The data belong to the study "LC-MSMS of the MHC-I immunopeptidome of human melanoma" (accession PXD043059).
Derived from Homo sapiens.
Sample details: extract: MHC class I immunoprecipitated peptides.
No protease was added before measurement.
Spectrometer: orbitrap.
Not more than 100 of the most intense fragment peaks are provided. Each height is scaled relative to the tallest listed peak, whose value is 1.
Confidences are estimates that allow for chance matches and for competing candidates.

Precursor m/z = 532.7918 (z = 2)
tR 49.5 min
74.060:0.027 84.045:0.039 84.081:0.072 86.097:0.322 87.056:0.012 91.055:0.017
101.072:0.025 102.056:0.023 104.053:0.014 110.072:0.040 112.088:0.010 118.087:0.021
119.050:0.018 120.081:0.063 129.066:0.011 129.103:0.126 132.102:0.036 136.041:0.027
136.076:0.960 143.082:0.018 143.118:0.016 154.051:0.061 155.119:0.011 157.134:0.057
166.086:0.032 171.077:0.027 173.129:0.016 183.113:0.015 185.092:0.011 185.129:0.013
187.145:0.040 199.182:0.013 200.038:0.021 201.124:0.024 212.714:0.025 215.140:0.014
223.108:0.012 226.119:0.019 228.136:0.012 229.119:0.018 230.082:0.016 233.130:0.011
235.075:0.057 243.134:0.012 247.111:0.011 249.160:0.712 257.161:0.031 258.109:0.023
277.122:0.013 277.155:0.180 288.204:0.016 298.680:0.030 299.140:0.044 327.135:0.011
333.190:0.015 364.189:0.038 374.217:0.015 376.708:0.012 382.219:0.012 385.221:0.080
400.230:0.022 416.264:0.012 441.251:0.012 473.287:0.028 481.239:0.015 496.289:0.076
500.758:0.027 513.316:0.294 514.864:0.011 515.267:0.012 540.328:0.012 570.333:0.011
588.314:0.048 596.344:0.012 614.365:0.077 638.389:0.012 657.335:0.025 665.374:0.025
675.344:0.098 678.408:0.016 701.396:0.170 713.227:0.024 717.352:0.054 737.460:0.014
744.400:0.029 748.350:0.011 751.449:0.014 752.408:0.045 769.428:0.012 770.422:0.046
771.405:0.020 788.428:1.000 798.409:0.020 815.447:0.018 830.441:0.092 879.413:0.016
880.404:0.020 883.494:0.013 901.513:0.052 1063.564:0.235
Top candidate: YLSSTPQRL (prob. 0.99)
Modifications: none; Molecular formula: C47H77N13O15; Monoisotopic mass: 1063.5662 Da; Share of listed intensity explained: 66%; Bonds covered: 8 of 8; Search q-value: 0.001; Protein's organism: Homo sapiens; Neutral mass: 1063.569 Da
Fragment annotation: {"imm(T)": 74.06, "imm(Q-NH3)": 84.05, "imm(L/I)": 86.10, "imm(Q)": 101.07, "imm(R-NH3)": 112.09, "y1": 132.10, "imm(Y)": 136.08, "int. LS-CO": 173.13, "int. LS-H2O": 183.11, "int. LS": 201.12, "int. PQ": 226.12, "a2": 249.16, "y4^2": 257.16, "b2": 277.16, "y2": 288.20, "y5-H2O^2": 298.68, "b3": 364.19, "int. PQR": 382.22, "y3": 416.26, "y4-NH3": 496.29, "y4": 513.32, "y5": 614.37, "y6": 701.40, "y7-H2O": 770.42, "y7-NH3": 771.41, "y7": 788.43, "y8-H2O": 883.49, "y8": 901.51}